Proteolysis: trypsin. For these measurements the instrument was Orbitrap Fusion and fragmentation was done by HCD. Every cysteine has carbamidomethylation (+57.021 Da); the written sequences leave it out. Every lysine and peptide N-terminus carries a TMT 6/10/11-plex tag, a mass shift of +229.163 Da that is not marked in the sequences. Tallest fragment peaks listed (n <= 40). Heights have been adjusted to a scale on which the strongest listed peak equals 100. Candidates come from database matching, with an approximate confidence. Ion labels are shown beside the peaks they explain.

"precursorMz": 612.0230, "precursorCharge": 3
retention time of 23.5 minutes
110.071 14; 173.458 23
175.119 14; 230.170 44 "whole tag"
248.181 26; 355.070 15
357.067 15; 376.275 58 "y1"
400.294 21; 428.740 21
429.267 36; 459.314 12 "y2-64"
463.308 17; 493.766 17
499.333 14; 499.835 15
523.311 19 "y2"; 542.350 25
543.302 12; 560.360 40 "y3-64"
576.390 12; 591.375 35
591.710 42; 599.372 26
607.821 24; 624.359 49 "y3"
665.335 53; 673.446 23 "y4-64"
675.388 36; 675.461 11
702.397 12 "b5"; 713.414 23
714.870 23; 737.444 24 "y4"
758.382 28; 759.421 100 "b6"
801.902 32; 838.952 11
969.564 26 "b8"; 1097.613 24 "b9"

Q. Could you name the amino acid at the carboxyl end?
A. Lysine, written K.

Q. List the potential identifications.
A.
1. IQSSGGPLQITM(ox)K (prob. 0.99)

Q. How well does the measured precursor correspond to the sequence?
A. From the calculated m/z, 612.0218, an error of +2.0 ppm follows.

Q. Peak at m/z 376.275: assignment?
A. The ion y1 gives the peak at m/z 376.275; it corresponds to the last residue (K), charge 1+.